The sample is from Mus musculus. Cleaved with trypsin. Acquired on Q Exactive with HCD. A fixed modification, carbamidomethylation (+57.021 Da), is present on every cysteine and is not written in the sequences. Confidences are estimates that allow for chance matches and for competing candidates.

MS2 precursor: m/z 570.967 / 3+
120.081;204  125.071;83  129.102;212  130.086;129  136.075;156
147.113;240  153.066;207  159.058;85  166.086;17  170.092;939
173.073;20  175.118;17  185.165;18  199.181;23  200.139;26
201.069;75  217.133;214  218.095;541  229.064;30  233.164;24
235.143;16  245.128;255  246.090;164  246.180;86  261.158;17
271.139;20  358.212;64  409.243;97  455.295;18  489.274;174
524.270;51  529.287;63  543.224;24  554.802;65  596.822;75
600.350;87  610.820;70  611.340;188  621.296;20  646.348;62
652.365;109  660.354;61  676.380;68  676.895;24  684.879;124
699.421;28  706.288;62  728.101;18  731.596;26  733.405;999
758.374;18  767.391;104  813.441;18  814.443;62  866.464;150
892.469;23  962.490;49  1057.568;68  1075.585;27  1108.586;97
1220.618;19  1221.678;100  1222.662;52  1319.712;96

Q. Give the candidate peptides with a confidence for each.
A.
1. NMPFLK(+114.04)VDKDYVK (confidence 99%)

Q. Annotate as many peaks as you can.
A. immonium F at 120.081; y1-H2O at 129.102; y1-NH3 at 130.086; immonium Y at 136.075; y1 at 147.113; int. PF-CO at 217.133; a2 at 218.095; b2-NH3 at 229.064; int. FL-CO at 233.164; int. PF at 245.128; b2 at 246.090; y2 at 246.180; int. FL at 261.158; int. PFL at 358.212; y3 at 409.243; int. LK(+114.04)V at 455.295; y11+++ at 489.274; y4 at 524.270; y8++ at 554.802; int. PFLK(+114.04) at 600.350; y9++ at 611.340; y5 at 652.365; y10++ at 684.879; int. PFLK(+114.04)V at 699.421; y11++ at 733.405; y6 at 767.391; int. PFLK(+114.04)VD at 814.443; y7 at 866.464; y8 at 1108.586; y9 at 1221.678